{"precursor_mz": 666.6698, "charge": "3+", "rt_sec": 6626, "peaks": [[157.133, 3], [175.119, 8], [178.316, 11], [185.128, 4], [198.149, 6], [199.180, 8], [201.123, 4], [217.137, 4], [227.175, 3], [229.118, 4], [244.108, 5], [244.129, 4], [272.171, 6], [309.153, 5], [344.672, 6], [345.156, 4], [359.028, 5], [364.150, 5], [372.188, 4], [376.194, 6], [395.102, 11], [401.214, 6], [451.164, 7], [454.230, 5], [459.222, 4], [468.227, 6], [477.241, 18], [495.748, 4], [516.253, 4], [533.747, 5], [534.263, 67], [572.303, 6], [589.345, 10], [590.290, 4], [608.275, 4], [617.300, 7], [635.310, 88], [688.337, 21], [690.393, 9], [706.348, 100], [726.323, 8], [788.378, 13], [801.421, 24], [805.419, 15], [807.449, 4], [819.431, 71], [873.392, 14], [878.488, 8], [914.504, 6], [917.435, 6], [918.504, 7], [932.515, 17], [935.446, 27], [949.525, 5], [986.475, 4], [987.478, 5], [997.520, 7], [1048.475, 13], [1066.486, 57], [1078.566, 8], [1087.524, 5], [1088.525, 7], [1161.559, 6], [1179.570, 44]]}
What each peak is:
y1: 175.119
y3: 376.194
y4: 477.241
y5: 534.263
y6: 635.310
y7: 706.348
y8: 819.431
y9: 932.515
b2: 244.129
b3: 372.188
b4: 459.222
b5: 572.303
b7: 788.378
b8: 935.446
b8 2+: 468.227
b9: 1066.486
b9 2+: 533.747
b10: 1179.570
b10 2+: 590.290
y5-H2O: 516.253
y6-H2O: 617.300
y6-H2O 2+: 309.153
y7-H2O: 688.337
y7-H2O 2+: 344.672
y8-H2O: 801.421
y8-H2O 2+: 401.214
y9-H2O: 914.504
b8-H2O: 917.435
b9-H2O: 1048.475
b10-H2O: 1161.559
int IA-CO: 157.133
int IA: 185.128
int II-CO: 199.180
int SI: 201.123
int II: 227.175
int TDF: 364.150
Possible peptides:
1) DKQSITDFMIIATGTSNR	confident
Modified residues: none | Molecular formula: C84H140N24O30S | Mass error: -0.6 ppm | Bond coverage: 14 of 17 | Neutral mass: 1996.988 Da
Likely also present: GWTLFYMEQR (2+), giving b2 244.108, b3 345.156, y5 726.323, y6 873.392, y7 986.475, y8 1087.524

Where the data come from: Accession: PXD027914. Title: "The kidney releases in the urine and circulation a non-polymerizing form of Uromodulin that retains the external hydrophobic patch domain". Recorded for this sample: organism: Homo sapiens; method: Orbitrap Fusion Lumos, trypsin digest, EThcD. Cleaved with trypsin. The peptide ions were fragmented by HCD.